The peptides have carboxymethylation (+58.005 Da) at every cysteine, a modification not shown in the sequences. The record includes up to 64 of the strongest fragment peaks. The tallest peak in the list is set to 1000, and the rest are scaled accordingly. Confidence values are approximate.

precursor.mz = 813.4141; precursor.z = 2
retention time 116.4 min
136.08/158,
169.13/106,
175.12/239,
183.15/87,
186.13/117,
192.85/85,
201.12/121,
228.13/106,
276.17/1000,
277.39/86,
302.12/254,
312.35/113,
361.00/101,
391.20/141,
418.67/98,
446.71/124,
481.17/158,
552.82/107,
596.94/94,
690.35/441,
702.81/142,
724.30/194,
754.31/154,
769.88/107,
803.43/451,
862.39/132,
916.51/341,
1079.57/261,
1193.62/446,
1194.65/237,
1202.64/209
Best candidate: STMINYLLGLEN(+0.98)TR
Confidence: 0.99
Close rivals: none found
Mods: deamidation on N12
Calculated mass: 1624.8131 Da
Mass error: +0.4 ppm
Explained intensity: 60%
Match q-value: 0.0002
Protein: Sarcalumenin (SRL, F1RK48)
Position in protein: 438-451
Taxon: Sus scrofa
Measured neutral mass: 1624.814 Da
Residues whose order the peaks leave open: S1-I4, G9-E11
Peaks accounted for:
136.08/158 (imm. Y),
169.13/106 (n/a),
175.12/239 (y1),
183.15/87 (n/a),
186.13/117 (n/a),
192.85/85 (n/a),
201.12/121 (n/a),
228.13/106 (int IN),
276.17/1000 (y2),
277.39/86 (n/a),
302.12/254 (b3-H2O),
312.35/113 (n/a),
361.00/101 (n/a),
391.20/141 (y3),
418.67/98 (n/a),
446.71/124 (n/a),
481.17/158 (n/a),
552.82/107 (n/a),
596.94/94 (n/a),
690.35/441 (y6),
702.81/142 (n/a),
724.30/194 (n/a),
754.31/154 (n/a),
769.88/107 (n/a),
803.43/451 (y7),
862.39/132 (n/a),
916.51/341 (y8),
1079.57/261 (y9),
1193.62/446 (y10),
1194.65/237 (n/a),
1202.64/209 (n/a)

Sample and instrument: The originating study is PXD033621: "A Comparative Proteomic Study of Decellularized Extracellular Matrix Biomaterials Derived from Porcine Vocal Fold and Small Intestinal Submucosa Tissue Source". The sample originates from Sus scrofa. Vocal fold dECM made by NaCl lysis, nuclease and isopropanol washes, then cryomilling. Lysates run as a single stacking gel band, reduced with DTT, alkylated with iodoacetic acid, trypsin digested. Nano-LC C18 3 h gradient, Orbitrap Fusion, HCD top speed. Recorded for this sample: material: vocal fold; treatment: decellularized. Digestion of the proteins employed trypsin. Instrument: Orbitrap Fusion.